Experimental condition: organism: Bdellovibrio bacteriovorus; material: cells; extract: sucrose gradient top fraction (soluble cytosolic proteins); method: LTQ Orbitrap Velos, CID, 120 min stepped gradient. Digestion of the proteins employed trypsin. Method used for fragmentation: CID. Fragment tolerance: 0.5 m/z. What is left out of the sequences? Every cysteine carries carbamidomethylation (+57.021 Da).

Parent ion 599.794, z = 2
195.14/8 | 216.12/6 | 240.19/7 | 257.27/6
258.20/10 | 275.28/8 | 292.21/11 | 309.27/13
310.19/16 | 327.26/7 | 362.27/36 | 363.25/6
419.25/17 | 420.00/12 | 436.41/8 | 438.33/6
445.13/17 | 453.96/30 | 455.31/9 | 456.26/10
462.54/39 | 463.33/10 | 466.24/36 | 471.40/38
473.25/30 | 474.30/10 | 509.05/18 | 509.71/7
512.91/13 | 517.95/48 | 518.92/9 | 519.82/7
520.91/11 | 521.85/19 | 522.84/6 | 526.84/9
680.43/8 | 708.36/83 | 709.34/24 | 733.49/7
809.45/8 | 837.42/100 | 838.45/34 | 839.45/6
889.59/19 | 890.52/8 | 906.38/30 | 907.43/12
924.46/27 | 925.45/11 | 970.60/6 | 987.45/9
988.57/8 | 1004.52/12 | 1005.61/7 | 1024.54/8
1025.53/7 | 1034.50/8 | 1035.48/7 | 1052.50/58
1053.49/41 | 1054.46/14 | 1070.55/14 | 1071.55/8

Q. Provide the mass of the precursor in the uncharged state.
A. By the relation M = (m/z − 1.00728) × 2, M is 1197.573 Da.

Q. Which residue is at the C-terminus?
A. Lysine, K.

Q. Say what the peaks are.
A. b2 (195.14); y2-H2O (257.27); y2-NH3 (258.20); y2 (275.28); b3-H2O (292.21); b3 (310.19); y3 (362.27); y3 isotope (363.25); b7++ (419.25); a4 (438.33); b4 (466.24); y4-H2O (473.25); b9++ (526.84); a6 (680.43); b6 (708.36); b6 isotope (709.34); y6 (733.49); a7 (809.45); b7 (837.42); b7 isotope (838.45); y7 (889.59); y7 isotope (890.52); b8-H2O (906.38); b8 (924.46); b8 isotope (925.45); y8 (1004.52); y8 isotope (1005.61); a9 (1024.54); b9-H2O (1034.50); b9 (1052.50); b9 isotope (1053.49)

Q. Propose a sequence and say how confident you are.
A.
* GHDRIEESQK (prob. 0.99)